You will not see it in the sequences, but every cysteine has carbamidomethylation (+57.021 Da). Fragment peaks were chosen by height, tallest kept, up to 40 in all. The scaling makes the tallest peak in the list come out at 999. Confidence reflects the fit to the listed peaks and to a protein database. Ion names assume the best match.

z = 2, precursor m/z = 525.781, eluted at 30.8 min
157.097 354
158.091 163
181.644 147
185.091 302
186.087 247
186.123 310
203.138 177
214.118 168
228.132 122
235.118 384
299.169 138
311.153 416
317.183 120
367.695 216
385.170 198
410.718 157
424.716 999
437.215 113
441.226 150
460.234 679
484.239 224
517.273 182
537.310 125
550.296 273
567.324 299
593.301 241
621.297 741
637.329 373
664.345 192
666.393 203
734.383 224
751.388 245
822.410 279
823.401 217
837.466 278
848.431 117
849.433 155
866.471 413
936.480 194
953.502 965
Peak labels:
203.138	y2 +AL
317.183	y3 +N
567.324	y5 +HI
666.393	y6 +V
866.471	y8 +AE
953.502	y9 +S
185.091	b2 +PS
385.170	b4 +AE
484.239	b5 +V
621.297	b6 +H
311.153	b6^2+
734.383	b7 +I
367.695	b7^2+
848.431	b8 +N
424.716	b8^2+
460.234	b9^2+ +A
299.169	y3-H2O
550.296	y5-NH3
936.480	y9-NH3
157.097	a2
228.132	a3
593.301	a6
517.273	prec-NH3^2+
158.091	internal NA-CO
186.087	internal NA
437.215	internal AEVH
Top hit: PSAEVHINAL
ID confidence: very high, 99%
Elemental formula: C46H75N13O15; Calculated mass: 1049.5506 Da; Explained intensity: 72%; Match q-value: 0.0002; From protein: V-type proton ATPase subunit G (VMA10, P48836); Position in protein: 105-114; Taxon: Saccharomyces cerevisiae; Order taken from the database: A3-E4

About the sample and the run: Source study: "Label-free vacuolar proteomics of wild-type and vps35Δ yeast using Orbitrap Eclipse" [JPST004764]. The biological source of the sample is Saccharomyces cerevisiae. The digestion used trypsin. The peptide ions were fragmented by HCD; the mass spectrometer was Orbitrap Eclipse.